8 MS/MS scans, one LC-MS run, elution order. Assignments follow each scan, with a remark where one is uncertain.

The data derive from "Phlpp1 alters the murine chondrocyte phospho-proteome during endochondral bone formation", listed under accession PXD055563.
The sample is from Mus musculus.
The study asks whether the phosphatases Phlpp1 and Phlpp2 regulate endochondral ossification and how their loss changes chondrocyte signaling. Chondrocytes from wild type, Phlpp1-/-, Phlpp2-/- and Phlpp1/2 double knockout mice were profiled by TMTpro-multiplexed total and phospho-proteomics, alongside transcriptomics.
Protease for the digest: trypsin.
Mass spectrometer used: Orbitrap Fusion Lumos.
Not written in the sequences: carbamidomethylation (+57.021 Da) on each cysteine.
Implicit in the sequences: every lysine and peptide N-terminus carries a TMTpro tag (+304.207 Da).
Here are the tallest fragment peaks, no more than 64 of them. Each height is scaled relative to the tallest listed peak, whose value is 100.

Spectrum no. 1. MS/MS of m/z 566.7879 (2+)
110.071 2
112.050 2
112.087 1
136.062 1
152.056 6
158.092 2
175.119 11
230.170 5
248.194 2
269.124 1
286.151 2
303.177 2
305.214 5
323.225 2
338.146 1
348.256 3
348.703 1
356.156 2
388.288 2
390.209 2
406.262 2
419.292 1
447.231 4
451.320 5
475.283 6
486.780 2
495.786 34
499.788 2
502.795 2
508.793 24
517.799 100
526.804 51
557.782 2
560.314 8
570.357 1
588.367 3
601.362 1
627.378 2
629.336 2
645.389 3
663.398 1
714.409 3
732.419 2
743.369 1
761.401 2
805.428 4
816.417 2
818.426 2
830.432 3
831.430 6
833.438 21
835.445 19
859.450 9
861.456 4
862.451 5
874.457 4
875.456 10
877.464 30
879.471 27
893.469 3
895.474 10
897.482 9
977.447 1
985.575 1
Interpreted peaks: imm(R-NH3) (112.087), y_1-NH3 (158.092), y_1 (175.119), y_2-NH3 (286.151), y_2 (303.177), tag ion (305.214), y_3 (390.209), b_1 (406.262), y_4 (447.231), b_2-H3PO4 (475.283), precursor-H3PO4 2+ (517.799), precursor-H2O 2+ (557.782), y_5 (560.314), b_3-H3PO4 (588.367), y_6-H3PO4 (629.336), b_4-H3PO4 (645.389), b_5-H3PO4 (732.419), b_4 (743.369)
Possible identities:
1) TS[Phospho]LGSQR: very strong
Modified residues: phosphorylation on S2; Mass error: +0.2 ppm; Cleavages seen: 6 of 6; Neutral mass: 1131.561 Da; Stretches of unproven order: none

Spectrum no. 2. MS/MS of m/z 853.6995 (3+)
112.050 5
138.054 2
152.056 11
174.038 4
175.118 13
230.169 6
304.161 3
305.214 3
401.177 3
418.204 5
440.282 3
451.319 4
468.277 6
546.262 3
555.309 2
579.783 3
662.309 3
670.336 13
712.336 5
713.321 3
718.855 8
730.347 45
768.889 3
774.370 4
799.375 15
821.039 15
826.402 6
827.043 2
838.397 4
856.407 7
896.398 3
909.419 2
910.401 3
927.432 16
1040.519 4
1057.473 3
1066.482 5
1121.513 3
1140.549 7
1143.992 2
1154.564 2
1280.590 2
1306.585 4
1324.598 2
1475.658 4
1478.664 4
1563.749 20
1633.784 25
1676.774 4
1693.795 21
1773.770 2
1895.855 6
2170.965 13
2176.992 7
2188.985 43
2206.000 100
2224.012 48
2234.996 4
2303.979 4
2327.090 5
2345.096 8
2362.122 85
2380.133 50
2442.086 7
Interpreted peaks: y_1 (175.118), y_2 (304.161), tag ion (305.214), y_3-NH3 (401.177), y_3 (418.204), a_1 (440.282), b_1 (468.277), y_4 (546.262), b_2 (555.309), b_3 (670.336), y_6-H2O (712.336), y_6-NH3 (713.321), b_10-H3PO4 2+ (718.855), y_6 (730.347), b_4 (799.375), precursor-H3PO4 3+ (821.039), y_15-H3PO4 2+ (896.398), b_5-H2O (909.419), b_5-NH3 (910.401), b_5 (927.432), b_6 (1040.519), y_10-H3PO4 (1140.549), b_17-H3PO4 2+ (1143.992), b_7 (1154.564)
Possible identities:
1) YSDEQLNS[Phospho]GRQS[Phospho]PSQNER: very strong
Modified residues: phosphorylation on S8 and phosphorylation on S12; Mass error: +0.2 ppm; Cleavages seen: 12 of 17; Neutral mass: 2558.077 Da; Stretches of unproven order: S8-S12, P13-S14

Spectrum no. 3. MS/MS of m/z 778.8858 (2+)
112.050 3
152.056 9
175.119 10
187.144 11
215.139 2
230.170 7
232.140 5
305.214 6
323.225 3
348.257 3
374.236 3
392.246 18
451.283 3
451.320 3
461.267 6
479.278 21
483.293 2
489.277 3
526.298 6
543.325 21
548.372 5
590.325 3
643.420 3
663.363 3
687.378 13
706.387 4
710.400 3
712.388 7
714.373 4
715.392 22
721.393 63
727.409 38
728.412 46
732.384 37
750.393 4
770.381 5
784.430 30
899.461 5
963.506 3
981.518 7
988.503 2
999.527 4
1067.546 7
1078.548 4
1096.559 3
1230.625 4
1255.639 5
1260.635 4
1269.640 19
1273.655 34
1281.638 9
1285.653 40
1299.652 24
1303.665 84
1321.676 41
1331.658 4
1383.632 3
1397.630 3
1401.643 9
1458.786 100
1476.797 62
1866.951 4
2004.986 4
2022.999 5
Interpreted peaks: y_1 (175.119), y_2 (232.140), tag ion (305.214), b_1 (392.246), a_2 (451.283), b_2-H2O (461.267), b_2 (479.278), y_5-NH3 (526.298), y_5 (543.325), b_4 (663.363), y_7 (727.409), b_5-H3PO4 (732.384), y_11-H3PO4 (1067.546)
Possible identities:
1) SSPSS[Phospho]PSPTLGR: strong
Modified residues: phosphorylation on S5; Mass error: +0.2 ppm; Cleavages seen: 7 of 11; Neutral mass: 1555.757 Da; Stretches of unproven order: P3-S4, P6-S7, P8-L10

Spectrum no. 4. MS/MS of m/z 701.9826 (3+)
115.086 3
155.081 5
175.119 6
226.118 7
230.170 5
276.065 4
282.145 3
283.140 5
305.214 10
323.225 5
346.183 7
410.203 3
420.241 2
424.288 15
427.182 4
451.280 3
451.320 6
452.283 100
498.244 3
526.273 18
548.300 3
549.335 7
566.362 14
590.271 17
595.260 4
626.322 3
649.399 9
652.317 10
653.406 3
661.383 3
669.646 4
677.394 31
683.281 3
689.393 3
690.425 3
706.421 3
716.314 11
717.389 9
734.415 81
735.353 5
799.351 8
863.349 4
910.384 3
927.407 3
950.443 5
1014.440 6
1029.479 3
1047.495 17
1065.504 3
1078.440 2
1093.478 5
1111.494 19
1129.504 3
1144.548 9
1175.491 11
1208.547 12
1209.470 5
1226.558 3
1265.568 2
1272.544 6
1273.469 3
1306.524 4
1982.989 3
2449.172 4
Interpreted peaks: internal-GP (155.081), y_1 (175.119), internal-PQ (226.118), internal-PPS (282.145), internal-PQG (283.140), tag ion (305.214), y_3 (346.183), internal-PPSQ (410.203), a_1 (424.288), b_1 (452.283), y_5-CH4SO (526.273), b_2 (549.335), y_5 (590.271), a_3 (649.399), b_3 (677.394), a_4 (706.421), y_7-H3PO4 (716.314), b_4-NH3 (717.389), b_4 (734.415), y_8-H3PO4 (863.349), y_10-H3PO4 (1078.440), y_11-H3PO4 (1175.491), y_11-CH4SO (1209.470), y_12-H3PO4 (1272.544), y_11 (1273.469), y_12-CH4SO (1306.524)
Possible identities:
1) FPQGPPSQM[Oxidation]GS[Phospho]PM[Oxidation]GNR: very strong
Modified residues: oxidation on M9, phosphorylation on S11 and oxidation on M13; Mass error: +1.0 ppm; Cleavages seen: 8 of 15; Neutral mass: 2102.926 Da; Stretches of unproven order: P6-S11, P12-M13, G14-N15

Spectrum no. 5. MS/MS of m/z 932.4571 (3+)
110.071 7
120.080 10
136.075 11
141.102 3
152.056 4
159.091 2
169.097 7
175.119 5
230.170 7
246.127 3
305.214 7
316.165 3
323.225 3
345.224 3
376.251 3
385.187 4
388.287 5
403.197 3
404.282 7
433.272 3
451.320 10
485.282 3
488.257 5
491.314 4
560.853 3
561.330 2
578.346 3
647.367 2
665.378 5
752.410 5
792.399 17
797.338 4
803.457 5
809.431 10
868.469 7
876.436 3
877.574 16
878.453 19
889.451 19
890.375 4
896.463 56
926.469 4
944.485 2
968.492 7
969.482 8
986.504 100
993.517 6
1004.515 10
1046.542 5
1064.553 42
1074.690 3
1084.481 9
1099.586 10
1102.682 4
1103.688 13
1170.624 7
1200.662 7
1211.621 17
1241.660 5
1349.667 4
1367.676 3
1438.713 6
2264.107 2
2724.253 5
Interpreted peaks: imm(F) (120.080), imm(Y) (136.075), internal-PA-CO (141.102), internal-PA (169.097), y_1 (175.119), tag ion (305.214), internal-PAF (316.165), y_3 (345.224), internal-SPAF (403.197), b_1 (404.282), y_5-H3PO4 (485.282), b_2 (491.314), b_3 (578.346), b_4-H2O (647.367), b_4 (665.378), b_5 (752.410), y_8-H3PO4 (792.399), b_6 (809.431), a_7 (868.469), b_7-H2O (878.453), y_9-H3PO4 (889.451), y_8 (890.375), b_7 (896.463), y_10-H3PO4 (986.504), b_8 (993.517), b_9-H2O (1046.542), b_9 (1064.553), y_10 (1084.481), y_11-H3PO4 (1099.586), y_12-H3PO4 (1170.624), b_10 (1211.621), y_13-H3PO4 (1241.660), b_12-H2O (1367.676), b_13-H2O (1438.713)
Possible identities:
1) VSSSSGSPAFSSAAALPPGSYAS[Phospho]LGR: moderate
2) VSSSSGSPAFSSAAALPPGS[Phospho]YASLGR: very weak
Neutral mass: 2794.349 Da

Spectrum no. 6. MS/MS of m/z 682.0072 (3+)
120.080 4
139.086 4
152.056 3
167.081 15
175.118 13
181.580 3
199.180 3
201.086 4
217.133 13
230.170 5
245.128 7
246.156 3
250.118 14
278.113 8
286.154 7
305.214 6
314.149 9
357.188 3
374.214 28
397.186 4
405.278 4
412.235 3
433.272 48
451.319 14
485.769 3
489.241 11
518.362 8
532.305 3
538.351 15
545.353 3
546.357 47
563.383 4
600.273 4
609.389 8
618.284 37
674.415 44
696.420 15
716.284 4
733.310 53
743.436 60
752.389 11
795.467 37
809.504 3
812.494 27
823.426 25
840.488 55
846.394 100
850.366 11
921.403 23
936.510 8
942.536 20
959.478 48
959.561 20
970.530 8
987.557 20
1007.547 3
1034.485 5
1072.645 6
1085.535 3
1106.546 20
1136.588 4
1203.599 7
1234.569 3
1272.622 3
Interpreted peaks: imm(F) (120.080), y_1 (175.118), internal-PF-CO (217.133), internal-PF (245.128), y_2 (246.156), tag ion (305.214), y_3-NH3 (357.188), y_3 (374.214), a_1 (405.278), b_1 (433.272), y_4 (489.241), a_2 (518.362), b_2 (546.357), y_5-H2O (600.273), y_5 (618.284), b_3 (674.415), y_6-NH3 (716.284), y_6 (733.310), b_4-H3PO4 (743.436), b_5-H3PO4 (840.488), y_7 (846.394), y_8 (959.478), b_6-H3PO4 (987.557), b_6 (1085.535), y_9 (1106.546), y_10 (1203.599), y_11-H3PO4 (1272.622)
Possible identities:
1) QLQS[Phospho]PFILDEDQAR: very strong
Modified residues: phosphorylation on S4; Mass error: -0.1 ppm; Cleavages seen: 13 of 13; Neutral mass: 2043.000 Da; Stretches of unproven order: none

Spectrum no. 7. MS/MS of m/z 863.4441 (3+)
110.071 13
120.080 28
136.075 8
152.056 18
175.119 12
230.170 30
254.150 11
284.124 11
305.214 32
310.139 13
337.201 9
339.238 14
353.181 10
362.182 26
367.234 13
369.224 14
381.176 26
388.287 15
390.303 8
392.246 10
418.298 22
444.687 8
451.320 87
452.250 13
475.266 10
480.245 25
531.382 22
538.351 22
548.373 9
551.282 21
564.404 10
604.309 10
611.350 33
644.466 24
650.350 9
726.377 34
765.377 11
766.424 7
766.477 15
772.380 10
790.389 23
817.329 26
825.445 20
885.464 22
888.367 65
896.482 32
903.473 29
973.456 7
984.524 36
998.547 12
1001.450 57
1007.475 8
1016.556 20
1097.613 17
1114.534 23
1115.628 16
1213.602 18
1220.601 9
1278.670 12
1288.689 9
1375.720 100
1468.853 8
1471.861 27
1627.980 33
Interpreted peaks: internal-PDA (284.124), tag ion (305.214), internal-PPD (310.139), internal-PPDA (381.176), b_1 (392.246), y_1 (451.320), internal-PPDAV (480.245), internal-PPDAVA (551.282), y_2 (611.350), y_3 (726.377), b_5-H3PO4 (790.389), b_4 (817.329), y_4 (825.445), b_5 (888.367), y_5 (896.482), b_6-H3PO4 (903.473), a_6 (973.456), b_6 (1001.450), b_7-H3PO4 (1016.556), b_7 (1114.534), b_8-H3PO4 (1115.628), b_8 (1213.602), y_9 (1278.670), y_10 (1375.720)
Possible identities:
1) SS[Phospho]EEALIVPPDAVAVDCK: very strong
Modified residues: phosphorylation on S2; Mass error: +0.1 ppm; Cleavages seen: 12 of 17; Neutral mass: 2587.310 Da; Stretches of unproven order: S2-E4, P10-V13

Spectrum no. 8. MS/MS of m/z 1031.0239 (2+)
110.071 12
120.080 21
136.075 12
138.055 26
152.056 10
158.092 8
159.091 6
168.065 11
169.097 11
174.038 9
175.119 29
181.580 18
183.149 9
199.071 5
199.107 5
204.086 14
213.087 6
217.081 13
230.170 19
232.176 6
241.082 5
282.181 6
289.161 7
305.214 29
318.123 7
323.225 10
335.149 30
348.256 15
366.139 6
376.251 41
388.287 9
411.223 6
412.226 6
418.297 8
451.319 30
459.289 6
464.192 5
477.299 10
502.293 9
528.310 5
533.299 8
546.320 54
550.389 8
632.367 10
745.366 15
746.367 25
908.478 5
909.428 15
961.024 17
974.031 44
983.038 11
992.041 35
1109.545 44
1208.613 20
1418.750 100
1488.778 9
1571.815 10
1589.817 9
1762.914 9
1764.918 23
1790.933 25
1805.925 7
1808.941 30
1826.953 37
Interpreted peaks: imm(Y) (136.075), y_1-NH3 (158.092), y_1 (175.119), internal-PAL (282.181), tag ion (305.214), y_2-NH3 (318.123), y_2 (335.149), a_1 (348.256), b_1 (376.251), internal-PALE (411.223), b_2-H2O (459.289), y_3 (464.192), b_2 (477.299), b_3-H3PO4 (546.320), y_6 (745.366)
Possible identities:
1) ATS[Phospho]PLVSLYPALECR: strong
2) ATSPLVS[Phospho]LYPALECR: very weak
Modified residues: phosphorylation on S3; Mass error: -0.3 ppm; Cleavages seen: 6 of 14; Neutral mass: 2060.033 Da; Stretches of unproven order: S3-Y9, P10-L12